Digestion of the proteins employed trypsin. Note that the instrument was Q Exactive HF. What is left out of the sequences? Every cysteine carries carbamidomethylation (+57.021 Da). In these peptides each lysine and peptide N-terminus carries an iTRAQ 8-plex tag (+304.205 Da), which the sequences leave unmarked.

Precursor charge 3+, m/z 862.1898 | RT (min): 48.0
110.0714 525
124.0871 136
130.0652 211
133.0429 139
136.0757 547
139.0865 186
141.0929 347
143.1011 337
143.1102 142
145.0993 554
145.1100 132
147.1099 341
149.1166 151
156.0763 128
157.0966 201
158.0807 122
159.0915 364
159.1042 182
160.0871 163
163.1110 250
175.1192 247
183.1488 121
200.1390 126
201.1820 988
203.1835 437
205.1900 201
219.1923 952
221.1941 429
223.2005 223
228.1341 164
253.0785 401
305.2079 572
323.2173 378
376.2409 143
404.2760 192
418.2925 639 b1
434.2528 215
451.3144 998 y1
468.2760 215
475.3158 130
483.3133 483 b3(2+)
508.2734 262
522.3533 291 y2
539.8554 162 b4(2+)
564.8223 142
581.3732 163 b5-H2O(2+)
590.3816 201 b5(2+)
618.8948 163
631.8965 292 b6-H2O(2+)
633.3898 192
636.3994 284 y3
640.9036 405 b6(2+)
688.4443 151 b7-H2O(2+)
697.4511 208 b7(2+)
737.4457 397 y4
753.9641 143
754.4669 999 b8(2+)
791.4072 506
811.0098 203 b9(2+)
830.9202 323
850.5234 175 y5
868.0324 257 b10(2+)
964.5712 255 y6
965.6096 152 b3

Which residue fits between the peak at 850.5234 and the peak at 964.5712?
The residue matching the gap of 114.0478 is asparagine (N), residue mass 114.0429.

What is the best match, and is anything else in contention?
{"IKDLTTININLTNAK": "90%"}

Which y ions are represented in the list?
y1, y2, y3, y4, y5 and y6.

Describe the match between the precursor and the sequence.
Against the calculated m/z of 862.1982, the error is -9.7 ppm.

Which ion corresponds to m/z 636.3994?
The peak at m/z 636.3994 comes from y3, that is, the last 3 residues (NAK), charge 1+.

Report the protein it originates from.
Paramyosin (C7M84_006921, A0A3R7QCP1), residues 591 to 605.